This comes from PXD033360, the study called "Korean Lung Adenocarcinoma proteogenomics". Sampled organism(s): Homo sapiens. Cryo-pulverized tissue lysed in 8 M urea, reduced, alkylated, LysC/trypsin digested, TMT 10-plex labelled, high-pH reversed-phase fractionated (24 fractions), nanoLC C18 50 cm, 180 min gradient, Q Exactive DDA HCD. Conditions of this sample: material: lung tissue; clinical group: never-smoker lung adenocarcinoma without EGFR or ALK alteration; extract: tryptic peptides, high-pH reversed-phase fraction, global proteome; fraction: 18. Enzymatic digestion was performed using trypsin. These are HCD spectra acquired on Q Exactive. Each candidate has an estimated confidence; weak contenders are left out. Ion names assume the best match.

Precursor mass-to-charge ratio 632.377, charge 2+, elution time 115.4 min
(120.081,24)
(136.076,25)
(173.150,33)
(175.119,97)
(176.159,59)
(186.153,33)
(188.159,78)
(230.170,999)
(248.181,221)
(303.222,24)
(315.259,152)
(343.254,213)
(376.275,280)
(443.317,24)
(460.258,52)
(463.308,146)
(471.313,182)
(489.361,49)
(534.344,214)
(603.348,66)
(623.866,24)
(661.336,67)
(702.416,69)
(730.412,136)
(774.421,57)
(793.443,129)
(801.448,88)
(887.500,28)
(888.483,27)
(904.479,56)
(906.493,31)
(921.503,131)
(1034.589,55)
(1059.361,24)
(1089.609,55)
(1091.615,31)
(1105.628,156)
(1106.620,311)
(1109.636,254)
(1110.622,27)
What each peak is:
| m/z | ion |
|---|---|
| 230.170 | tag ion |
| 315.259 | a1 |
| 343.254 | b1 |
| 376.275 | y1 |
| 443.317 | a2 |
| 463.308 | y2 |
| 471.313 | b2 |
| 534.344 | y3 |
| 603.348 | a3 |
| 623.866 | parent-NH3++ |
| 702.416 | a4 |
| 730.412 | b4 |
| 793.443 | y5 |
| 801.448 | b5 |
| 888.483 | b6 |
| 904.479 | y6-NH3 |
| 921.503 | y6 |
Candidate: [TMT6plex]-LQC[Carbamidomethyl]VASK[TMT6plex] (confident)
Modifications: a TMT 6/10/11-plex tag on the N-terminus, carbamidomethylation on C3 and a TMT 6/10/11-plex tag on K7; Intensity explained: 62%; Bond coverage: 5 of 6; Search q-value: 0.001; Measured neutral mass: 1262.739 Da; Residues whose order the peaks leave open: C3-V4